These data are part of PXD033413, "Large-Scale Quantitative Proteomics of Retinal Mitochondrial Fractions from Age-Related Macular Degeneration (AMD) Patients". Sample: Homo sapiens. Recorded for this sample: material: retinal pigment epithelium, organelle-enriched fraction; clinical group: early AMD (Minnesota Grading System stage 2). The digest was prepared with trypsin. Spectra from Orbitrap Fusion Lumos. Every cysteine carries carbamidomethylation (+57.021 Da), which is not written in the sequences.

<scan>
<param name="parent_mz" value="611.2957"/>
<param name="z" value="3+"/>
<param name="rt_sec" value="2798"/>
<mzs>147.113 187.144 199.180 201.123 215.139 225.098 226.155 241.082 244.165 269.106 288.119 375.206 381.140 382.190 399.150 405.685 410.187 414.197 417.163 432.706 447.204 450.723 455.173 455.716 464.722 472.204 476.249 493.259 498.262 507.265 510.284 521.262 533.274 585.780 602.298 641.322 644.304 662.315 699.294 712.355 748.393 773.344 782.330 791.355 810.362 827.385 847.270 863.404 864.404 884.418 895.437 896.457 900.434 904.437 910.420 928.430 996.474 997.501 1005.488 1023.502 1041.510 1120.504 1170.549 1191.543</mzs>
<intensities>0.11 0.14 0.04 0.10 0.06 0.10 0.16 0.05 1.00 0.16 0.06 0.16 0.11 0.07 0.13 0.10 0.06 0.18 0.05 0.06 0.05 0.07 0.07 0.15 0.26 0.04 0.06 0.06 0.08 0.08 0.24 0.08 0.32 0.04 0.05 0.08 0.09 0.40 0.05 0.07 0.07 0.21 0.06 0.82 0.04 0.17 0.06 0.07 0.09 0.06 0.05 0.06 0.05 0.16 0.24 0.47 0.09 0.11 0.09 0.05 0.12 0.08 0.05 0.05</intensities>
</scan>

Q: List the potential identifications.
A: KLMHMADTIEEGTMPK
Confidence: confident, 99%
Close rivals: none close

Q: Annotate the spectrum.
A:
m/z 147.113: y1 +K
m/z 244.165: y2 +P
m/z 375.206: y3 +M
m/z 476.249: y4 +T
m/z 533.274: y5 +G
m/z 662.315: y6 +E
m/z 791.355: y7 +E
m/z 904.437: y8 +I
m/z 1005.488: y9 +T
m/z 1120.504: y10 +D
m/z 1191.543: y11 +A
m/z 510.284: b4
m/z 641.322: b5 +M
m/z 712.355: b6 +A
m/z 827.385: b7 +D
m/z 414.197: b7(2+)
m/z 928.430: b8 +T
m/z 464.722: b8(2+)
m/z 1041.510: b9 +I
m/z 521.262: b9(2+)
m/z 1170.549: b10 +E
m/z 585.780: b10(2+)
m/z 226.155: y2-H2O
m/z 644.304: y6-H2O
m/z 773.344: y7-H2O
m/z 493.259: b4-NH3
m/z 810.362: b7-NH3
m/z 405.685: b7-NH3(2+)
m/z 910.420: b8-H2O
m/z 455.716: b8-H2O(2+)
m/z 1023.502: b9-H2O
m/z 900.434: a8
m/z 187.144: internal-TI-CO
m/z 215.139: internal-TI
m/z 269.106: internal-MH
m/z 288.119: internal-ADT
m/z 382.190: internal-LMH

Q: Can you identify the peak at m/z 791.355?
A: m/z 791.355 is assigned as y7, that is, the last 7 residues (EEGTMPK), charge 1+.